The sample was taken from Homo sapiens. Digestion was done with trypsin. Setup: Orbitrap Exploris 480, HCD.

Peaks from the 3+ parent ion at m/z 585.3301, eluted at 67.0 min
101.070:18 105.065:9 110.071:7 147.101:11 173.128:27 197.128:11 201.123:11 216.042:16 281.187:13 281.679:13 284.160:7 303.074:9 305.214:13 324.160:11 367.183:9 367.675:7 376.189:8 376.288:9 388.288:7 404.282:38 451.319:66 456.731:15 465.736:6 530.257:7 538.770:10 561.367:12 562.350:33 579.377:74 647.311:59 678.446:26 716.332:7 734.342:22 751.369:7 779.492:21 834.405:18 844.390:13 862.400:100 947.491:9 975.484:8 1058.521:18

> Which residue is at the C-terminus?
Lysine, symbol K.

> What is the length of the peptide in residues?
9 amino acid residues.

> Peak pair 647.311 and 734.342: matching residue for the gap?
The step is 87.031; serine (S) has residue mass 87.032 and matches it.

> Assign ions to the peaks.
451.32 [y1], 579.38 [y2], 678.45 [y3], 779.49 [y4], 404.28 [b1], 647.31 [b2], 734.34 [b3], 862.40 [b4], 975.48 [b5], 561.37 [y2-H2O], 562.35 [y2-NH3], 281.68 [y2-NH3++], 716.33 [b3-H2O], 844.39 [b4-H2O], 1058.52 [b6-H2O], 376.29 [a1], 834.41 [a4], 947.49 [a5], 173.13 [int. TV-CO], 201.12 [int. TV], 101.07 [immonium Q], 216.04 [immonium Y(ph)], 305.21 [tag ion]

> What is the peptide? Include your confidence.
[+304.2071]-VY[+79.9663]SQITVQK[+304.2071]
Posterior probability: 99%

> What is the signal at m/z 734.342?
Identity of m/z 734.342: b3 - the first 3 residues (VYS), charge 1+.

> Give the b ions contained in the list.
b1, b2, b3, b4 and b5.